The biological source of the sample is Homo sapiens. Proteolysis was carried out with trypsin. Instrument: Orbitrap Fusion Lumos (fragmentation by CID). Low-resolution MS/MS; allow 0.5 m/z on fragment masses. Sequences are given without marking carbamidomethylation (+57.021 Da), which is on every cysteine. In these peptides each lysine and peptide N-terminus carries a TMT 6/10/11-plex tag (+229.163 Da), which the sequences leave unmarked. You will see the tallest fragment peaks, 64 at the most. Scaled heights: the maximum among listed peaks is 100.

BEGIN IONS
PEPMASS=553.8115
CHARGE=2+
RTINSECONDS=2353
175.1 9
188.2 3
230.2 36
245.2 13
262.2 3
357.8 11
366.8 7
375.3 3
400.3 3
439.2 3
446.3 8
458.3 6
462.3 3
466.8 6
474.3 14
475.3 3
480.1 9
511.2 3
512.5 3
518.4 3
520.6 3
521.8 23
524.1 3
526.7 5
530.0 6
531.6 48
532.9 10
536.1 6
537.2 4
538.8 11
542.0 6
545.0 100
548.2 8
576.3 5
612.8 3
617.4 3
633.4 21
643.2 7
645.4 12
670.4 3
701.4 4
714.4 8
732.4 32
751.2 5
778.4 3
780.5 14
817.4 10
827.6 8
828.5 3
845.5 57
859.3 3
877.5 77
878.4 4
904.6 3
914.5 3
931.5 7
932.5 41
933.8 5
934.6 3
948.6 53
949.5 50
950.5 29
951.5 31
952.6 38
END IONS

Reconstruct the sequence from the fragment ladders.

The precursor at m/z 553.8115 with charge 2+ has a neutral mass of 1105.608 Da.

y ions in order from the C-terminus, measured from water plus a proton (19.018):
y1 175.1: +156.1 = R
y2 262.2: +87.1 = S
y3 375.3: +113.1 = L/I
y4 462.3: +87.0 = S
y5 576.3: +114.0 = N
y6 633.4: +57.1 = G
y7 780.5: +147.1 = F
Delta (MH+ - last y): 326.1 = P with the terminal +229.16

b series, N-terminal end first, starting from the mass of a proton (1.007):
b2 474.3: +473.3 = a gap that could be D + E, or F + P, or L/I + M, or M(+15.99) + P, after taking off the terminal +229.16
b4 645.4: +171.1 = a gap that could be G + N
b5 732.4: +87.0 = S
b6 845.5: +113.1 = L/I
b7 932.5: +87.0 = S
Subtract the last b ion from the whole peptide (MH+, less water): 156.1 = R

PFGNSISR is the matched peptide, and its calculated mass is 1105.608 Da. These steps cannot tell L from I.

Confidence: 0.99
Peak labels: 175.1 y1+ +R; 262.2 y2+ +S; 375.3 y3+ +I; 462.3 y4+ +S; 576.3 y5+ +N; 633.4 y6+ +G; 780.5 y7+ +F; 474.3 b2+ +PF; 645.4 b4+ +GN; 732.4 b5+ +S; 845.5 b6+ +I; 932.5 b7+ +S; 245.2 y2-NH3+; 714.4 b5-H2O+; 827.6 b6-H2O+; 914.5 b7-H2O+; 446.3 a2+; 617.4 a4+; 545.0 parent-H2O++; 475.3 b2+ isotope